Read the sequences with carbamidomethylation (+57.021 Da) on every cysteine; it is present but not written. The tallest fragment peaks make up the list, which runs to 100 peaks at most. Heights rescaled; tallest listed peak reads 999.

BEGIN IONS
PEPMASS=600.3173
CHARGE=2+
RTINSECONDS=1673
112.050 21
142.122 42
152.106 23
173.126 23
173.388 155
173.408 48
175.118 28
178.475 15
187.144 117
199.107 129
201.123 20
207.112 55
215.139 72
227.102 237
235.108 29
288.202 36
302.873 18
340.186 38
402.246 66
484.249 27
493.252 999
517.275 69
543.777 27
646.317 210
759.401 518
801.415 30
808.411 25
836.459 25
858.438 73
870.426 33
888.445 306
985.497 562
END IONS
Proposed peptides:
- LTPEIQ[Deamidated]DNIR | 99%
Share of listed intensity explained: 85%
Bonds covered: 9 of 9
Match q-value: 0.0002
Taxon: Ferrimicrobium acidiphilum
Measured neutral mass: 1198.620 Da
Annotation: 175.12 -> y1, 187.14 -> a2, 199.11 -> internal TP, 215.14 -> b2, 227.10 -> internal PE, 288.20 -> y2, 340.19 -> internal PEI, 402.25 -> y3, 484.25 -> y8-H2O++, 493.25 -> y8++, 517.28 -> y4, 543.78 -> y9++, 646.32 -> y5, 759.40 -> y6, 870.43 -> y7-H2O, 888.45 -> y7, 985.50 -> y8

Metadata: The sample was taken from Ferrimicrobium acidiphilum DSM 19497. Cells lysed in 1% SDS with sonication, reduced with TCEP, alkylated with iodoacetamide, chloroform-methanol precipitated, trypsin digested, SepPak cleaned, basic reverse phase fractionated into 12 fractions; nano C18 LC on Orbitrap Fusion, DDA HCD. Experimental condition: run type: fraction series; strain: DSM 19497; material: cells; fraction: basic reverse phase fraction 05. The proteins underwent trypsin digestion. Peptides were fragmented with HCD and the spectra were recorded on Orbitrap Fusion.